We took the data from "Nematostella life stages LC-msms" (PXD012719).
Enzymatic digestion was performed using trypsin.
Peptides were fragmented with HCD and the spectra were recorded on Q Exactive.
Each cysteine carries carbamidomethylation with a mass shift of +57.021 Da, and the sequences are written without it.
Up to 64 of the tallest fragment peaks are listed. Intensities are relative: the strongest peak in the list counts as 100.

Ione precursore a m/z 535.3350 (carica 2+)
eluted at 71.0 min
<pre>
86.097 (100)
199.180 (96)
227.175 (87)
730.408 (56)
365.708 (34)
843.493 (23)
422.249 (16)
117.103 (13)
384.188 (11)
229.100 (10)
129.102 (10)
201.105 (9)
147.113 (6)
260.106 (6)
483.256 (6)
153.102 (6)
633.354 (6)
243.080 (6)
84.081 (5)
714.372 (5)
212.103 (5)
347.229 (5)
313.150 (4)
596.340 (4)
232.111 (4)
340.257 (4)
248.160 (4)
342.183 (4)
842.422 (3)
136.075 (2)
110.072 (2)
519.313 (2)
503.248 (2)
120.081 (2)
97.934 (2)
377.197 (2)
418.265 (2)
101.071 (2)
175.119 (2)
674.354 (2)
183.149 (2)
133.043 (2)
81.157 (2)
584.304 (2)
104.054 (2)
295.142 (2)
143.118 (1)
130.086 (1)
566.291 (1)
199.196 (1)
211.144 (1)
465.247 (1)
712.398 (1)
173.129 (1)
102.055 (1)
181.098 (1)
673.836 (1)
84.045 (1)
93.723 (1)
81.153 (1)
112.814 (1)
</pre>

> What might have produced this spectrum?
1. LILPNTAVTK, 99%

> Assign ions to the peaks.
86.097 -> immonium L/I | 199.180 -> a2 | 227.175 -> b2 | 730.408 -> y7 | 365.708 -> y7(2+) | 843.493 -> y8 | 422.249 -> y8(2+) | 384.188 -> internal-PNTA | 129.102 -> y1-18 | 147.113 -> y1 | 483.256 -> internal-PNTAV | 633.354 -> y6 | 84.081 -> immonium K-17 | 212.103 -> internal-PN | 347.229 -> y3 | 313.150 -> internal-PNT | 340.257 -> b3 | 248.160 -> y2 | 519.313 -> y5 | 418.265 -> y4 | 183.149 -> internal-LP-28 | 584.304 -> internal-PNTAVT | 295.142 -> internal-PNT-18 | 130.086 -> y1-17 | 211.144 -> internal-LP | 712.398 -> y7-18

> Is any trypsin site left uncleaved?
No.

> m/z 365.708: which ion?
The peak at m/z 365.708 is assigned to y7(2+), which represents the last 7 residues (PNTAVTK), charge 2+.

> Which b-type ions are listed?
b2 and b3.

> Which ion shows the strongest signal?
m/z 86.097: immonium L/I, the immonium ion of leucine or isoleucine.